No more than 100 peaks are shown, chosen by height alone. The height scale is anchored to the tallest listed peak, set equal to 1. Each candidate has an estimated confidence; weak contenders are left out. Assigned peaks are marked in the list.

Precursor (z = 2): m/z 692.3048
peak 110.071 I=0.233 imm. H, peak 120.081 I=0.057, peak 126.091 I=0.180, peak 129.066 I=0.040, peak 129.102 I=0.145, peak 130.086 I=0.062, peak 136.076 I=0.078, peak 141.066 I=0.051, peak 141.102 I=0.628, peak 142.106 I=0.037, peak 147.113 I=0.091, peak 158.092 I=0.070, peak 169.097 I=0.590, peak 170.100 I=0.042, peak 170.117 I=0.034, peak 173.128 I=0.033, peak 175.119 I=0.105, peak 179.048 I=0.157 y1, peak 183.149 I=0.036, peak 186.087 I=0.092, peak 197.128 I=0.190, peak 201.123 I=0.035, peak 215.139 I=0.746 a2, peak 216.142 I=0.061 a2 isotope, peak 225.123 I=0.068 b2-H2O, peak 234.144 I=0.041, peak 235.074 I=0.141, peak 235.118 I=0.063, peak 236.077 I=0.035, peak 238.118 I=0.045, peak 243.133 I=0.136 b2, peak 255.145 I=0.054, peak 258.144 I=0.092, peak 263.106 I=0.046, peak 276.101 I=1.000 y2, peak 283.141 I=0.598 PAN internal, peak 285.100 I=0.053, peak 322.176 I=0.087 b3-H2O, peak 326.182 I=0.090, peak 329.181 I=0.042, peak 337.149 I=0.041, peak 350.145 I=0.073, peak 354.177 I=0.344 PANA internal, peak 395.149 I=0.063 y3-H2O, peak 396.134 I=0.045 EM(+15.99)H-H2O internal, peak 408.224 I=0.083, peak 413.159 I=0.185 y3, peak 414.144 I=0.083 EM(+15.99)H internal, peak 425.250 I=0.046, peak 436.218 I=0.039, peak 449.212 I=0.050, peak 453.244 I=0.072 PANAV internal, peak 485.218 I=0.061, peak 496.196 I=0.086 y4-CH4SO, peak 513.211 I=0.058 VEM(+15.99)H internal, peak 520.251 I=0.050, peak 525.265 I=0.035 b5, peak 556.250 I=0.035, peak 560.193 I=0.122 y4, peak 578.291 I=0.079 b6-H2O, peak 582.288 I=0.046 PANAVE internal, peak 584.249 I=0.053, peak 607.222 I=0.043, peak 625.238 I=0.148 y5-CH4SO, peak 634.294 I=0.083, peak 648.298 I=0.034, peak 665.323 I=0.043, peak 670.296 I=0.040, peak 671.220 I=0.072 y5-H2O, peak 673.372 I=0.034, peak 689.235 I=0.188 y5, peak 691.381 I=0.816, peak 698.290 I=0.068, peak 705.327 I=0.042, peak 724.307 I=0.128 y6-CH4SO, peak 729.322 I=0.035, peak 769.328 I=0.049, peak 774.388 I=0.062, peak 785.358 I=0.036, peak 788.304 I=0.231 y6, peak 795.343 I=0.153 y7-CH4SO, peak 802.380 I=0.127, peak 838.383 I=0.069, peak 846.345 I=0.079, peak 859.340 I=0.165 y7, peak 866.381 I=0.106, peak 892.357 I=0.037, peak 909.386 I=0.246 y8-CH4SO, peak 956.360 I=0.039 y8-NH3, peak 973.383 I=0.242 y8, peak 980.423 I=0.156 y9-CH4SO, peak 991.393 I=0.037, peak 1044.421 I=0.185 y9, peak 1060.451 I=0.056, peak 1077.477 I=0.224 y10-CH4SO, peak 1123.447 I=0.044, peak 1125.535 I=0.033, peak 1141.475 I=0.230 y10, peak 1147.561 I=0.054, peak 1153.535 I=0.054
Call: ELPANAVEM(+15.99)HPC(+57.02) (near certain, 99%)
Modified residues: oxidation on M9 and carbamidomethylation on C12
Calculated monoisotopic mass: 1382.5959 Da
Error: -0.6 ppm
Bonds covered: 10 of 11
Source protein: Uncharacterized protein LOC118268895 isoform X1 (LOC118268895, A0A9R0E7H7)
Protein positions: 273-284
Organism: Spodoptera frugiperda
Measured neutral mass: 1382.595 Da
Stretches of unproven order: E1-L2

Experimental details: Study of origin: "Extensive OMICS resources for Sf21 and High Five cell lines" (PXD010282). The study's record names Spodoptera frugiperda and Trichoplusia ni. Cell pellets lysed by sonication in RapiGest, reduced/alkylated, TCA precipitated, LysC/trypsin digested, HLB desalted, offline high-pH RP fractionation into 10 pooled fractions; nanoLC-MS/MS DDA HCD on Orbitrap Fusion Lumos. Sample details: strain: Sf21; material: cells; extract: tryptic peptides, high pH reversed-phase prefractionated; method: MaxQuant Andromeda peak list, HCD FTMS. Protease: trypsin. Fragment m/z values are singly charged equivalents where a charge could be assigned, and as recorded otherwise.